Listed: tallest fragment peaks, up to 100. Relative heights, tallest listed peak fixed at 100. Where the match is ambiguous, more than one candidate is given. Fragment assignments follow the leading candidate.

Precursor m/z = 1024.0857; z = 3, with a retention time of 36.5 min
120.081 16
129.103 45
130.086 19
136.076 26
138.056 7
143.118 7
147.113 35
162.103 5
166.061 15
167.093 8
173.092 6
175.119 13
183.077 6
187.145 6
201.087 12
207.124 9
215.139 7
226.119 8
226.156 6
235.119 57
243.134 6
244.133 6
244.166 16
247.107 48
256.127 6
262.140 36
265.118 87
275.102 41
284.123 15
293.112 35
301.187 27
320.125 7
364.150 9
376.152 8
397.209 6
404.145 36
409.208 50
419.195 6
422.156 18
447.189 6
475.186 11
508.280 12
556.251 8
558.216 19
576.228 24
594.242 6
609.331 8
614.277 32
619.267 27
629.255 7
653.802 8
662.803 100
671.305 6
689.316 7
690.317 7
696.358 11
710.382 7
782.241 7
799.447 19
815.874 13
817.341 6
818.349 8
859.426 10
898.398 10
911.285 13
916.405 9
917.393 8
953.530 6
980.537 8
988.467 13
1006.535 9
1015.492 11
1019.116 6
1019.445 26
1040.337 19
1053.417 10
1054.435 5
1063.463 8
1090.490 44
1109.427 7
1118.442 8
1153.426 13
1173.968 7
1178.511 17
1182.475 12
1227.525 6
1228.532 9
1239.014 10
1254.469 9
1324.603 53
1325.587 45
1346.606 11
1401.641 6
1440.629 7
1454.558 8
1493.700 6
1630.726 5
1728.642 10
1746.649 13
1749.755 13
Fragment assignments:
147.113,y1 +K
262.140,y2 +D
409.208,y3 +F
508.280,y4 +V
609.331,y5 +T
696.358,y6 +S
859.426,y7 +Y
1019.445,y8 +C[Carbamidomethyl]
1090.490,y9 +A
1227.525,y10 +H
614.277,y10++
1053.417,y17++
1182.475,y19++ +EE
1239.014,y20++ +L
293.112,b2 +EY
422.156,b3 +E
594.242,b5 +AT
129.103,y1-H2O
130.086,y1-NH3
244.133,y2-H2O
1109.427,y18-NH3++
1173.968,y19-NH3++
275.102,b2-H2O
404.145,b3-H2O
475.186,b4-H2O
576.228,b5-H2O
689.316,b6-H2O
818.349,b7-H2O
265.118,a2
173.092,int. AT
183.077,int. EA-H2O
187.145,int. TL-CO
201.087,int. EA
215.139,int. TL
243.134,int. LE
364.150,int. YEA
120.081,immonium F
136.076,immonium Y
1228.532,y10 isotope
Leading candidate: EYEATLEEC[Carbamidomethyl]C[Carbamidomethyl]AKDDQ[Deamidated]HAC[Carbamidomethyl]YSTVFDK
Assignment confidence: 90%
Modifications: carbamidomethylation on C9, carbamidomethylation on C10, deamidation on Q15 and carbamidomethylation on C18; Chemical formula: C128H188N32O50S3; Precursor neutral mass: 3069.235 Da; Order taken from the database: E1-Y2, A4-T5, C9-Q15

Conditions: Peptides were generated by digestion with trypsin. Acquired on Q Exactive HF with HCD.